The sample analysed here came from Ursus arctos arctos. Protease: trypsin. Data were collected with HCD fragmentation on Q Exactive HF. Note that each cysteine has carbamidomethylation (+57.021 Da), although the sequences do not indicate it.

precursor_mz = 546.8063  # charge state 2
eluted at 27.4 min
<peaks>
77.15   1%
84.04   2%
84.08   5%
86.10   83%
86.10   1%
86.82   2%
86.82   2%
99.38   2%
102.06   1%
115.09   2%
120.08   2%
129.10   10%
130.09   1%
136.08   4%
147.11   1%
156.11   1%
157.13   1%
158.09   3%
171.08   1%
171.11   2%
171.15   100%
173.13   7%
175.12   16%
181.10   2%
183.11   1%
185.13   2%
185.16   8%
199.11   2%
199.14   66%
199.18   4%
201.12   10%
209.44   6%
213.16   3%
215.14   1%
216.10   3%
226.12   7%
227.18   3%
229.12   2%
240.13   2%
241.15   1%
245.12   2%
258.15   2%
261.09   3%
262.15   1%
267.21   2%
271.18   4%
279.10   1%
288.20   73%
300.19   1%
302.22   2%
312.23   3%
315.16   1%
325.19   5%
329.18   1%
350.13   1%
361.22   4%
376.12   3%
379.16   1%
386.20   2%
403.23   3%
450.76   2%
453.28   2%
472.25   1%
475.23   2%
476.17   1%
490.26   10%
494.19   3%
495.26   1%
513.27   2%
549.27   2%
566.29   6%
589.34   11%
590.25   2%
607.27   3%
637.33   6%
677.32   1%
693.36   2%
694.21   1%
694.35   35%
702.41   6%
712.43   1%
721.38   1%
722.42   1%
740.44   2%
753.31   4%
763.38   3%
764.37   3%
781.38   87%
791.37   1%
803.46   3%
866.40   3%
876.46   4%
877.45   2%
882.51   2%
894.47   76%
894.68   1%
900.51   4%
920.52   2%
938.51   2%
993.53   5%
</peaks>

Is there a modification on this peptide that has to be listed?
None to report.

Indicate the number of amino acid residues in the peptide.
10 residues long.

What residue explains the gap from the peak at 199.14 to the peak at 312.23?
The spacing of 113.09 matches leucine or isoleucine (L/I), whose residue mass is 113.08.

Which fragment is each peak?
175.12	y_1
288.20	y_2
403.23	y_3
566.29	y_4
637.33	y_5
694.35	y_6
781.38	y_7
894.47	y_8
993.53	y_9
199.14	b_2
312.23	b_3
158.09	y_1-17
271.18	y_2-17
386.20	y_3-17
549.27	y_4-17
677.32	y_6-17
763.38	y_7-18
876.46	y_8-18
171.15	a_2
173.13	int. IS-28
183.11	int. IS-18
185.16	int. VI-28
201.12	int. IS
213.16	int. VI
216.10	int. SGA
229.12	int. DL
240.13	int. ISG-18
258.15	int. ISG
279.10	int. YD
300.19	int. VIS
329.18	int. ISGA
350.13	int. AYD
379.16	int. SGAY
86.10	imm(L/I)
136.08	imm(Y)

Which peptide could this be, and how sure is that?
VVISGAYDLR, confident, 99%
Another precursor seems to contribute: KVPQVSTPTLVEVSR (3+, m/z 547.32): y_2 262.15, y_3 361.22, b_4 453.28, y_4 490.26, y_6 702.41, y_7 803.46, y_8 900.51